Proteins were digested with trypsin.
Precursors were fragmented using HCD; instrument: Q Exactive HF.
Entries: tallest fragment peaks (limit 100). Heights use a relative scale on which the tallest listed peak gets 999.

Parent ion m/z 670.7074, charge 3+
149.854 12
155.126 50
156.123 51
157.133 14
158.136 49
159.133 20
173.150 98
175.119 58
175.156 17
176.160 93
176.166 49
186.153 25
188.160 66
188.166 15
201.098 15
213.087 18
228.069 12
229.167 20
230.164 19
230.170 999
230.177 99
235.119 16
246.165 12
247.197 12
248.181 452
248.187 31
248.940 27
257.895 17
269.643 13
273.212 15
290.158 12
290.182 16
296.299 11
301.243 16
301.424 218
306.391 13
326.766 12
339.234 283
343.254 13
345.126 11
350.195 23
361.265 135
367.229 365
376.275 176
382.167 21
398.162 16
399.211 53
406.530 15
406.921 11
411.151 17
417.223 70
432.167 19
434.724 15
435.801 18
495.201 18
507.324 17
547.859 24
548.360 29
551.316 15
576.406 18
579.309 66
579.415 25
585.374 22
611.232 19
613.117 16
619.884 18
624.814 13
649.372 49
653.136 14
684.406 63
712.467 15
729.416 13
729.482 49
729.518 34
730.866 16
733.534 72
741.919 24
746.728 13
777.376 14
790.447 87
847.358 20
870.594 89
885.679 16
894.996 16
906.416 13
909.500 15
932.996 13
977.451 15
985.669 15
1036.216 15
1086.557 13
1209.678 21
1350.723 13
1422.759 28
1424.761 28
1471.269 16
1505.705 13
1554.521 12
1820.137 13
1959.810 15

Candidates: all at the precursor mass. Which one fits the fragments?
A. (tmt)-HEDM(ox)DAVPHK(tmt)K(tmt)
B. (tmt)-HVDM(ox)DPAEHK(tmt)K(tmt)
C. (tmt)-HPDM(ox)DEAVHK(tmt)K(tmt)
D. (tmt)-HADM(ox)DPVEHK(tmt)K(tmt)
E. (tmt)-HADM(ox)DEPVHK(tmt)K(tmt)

Result: C, (tmt)-HPDM(ox)DEAVHK(tmt)K(tmt).

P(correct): 0.98
Identified fragments: tag ion at 230.170, b3^2+ at 290.158, a1 at 339.234, b1 at 367.229, y1 at 376.275, y3^2+ at 435.801, a3 at 551.316, b3 at 579.309, y6^2+ at 585.374, prec-64^3+ at 649.372, y2 at 733.534, b5-64 at 777.376, y3 at 870.594, b6-64 at 906.416, b7-64 at 977.451